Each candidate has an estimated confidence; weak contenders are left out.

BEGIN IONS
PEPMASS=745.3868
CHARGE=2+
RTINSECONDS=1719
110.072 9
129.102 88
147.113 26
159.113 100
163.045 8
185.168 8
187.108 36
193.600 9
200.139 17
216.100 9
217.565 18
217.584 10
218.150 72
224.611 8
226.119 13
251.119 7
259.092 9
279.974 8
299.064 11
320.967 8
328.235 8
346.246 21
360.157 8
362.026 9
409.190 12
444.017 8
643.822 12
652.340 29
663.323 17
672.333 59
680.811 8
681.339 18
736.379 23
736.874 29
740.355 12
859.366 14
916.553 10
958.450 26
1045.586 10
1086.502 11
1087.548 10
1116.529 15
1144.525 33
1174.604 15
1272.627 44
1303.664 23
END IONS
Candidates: {"SVEEEERVWKAK": "firm, 99%"}
Modifications: none; Elemental formula: C65H104N18O22; Theoretical neutral mass: 1488.7573 Da; Intensity explained: 77%; Organism: Mus musculus
Fragment matches:
147.113,y1+
218.150,y2+
346.246,y3+
916.553,y7+
1045.586,y8+
1174.604,y9+
1303.664,y10+
652.340,y10++
187.108,b2+
859.366,b7+
958.450,b8+
1144.525,b9+
1272.627,b10+
672.333,b11++
129.102,y1-H2O+
200.139,y2-H2O+
328.235,y3-H2O+
643.822,y10-NH3++
663.323,b11-H2O++
159.113,a2+
1116.529,a9+
736.379,precursor-H2O++
736.874,precursor-NH3++
259.092,int EE

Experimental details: The sample was sourced from Mus musculus. The sample: strain: NRAS-mutated mouse melanoma cells; material: cultured melanoma cells; medium: HAM F-12 with 10% fetal bovine serum; extract: anti-ARAF immunoprecipitation, on-bead tryptic digest. Proteins were digested with trypsin. Peptides were fragmented with HCD and the spectra were recorded on Q Exactive HF-X.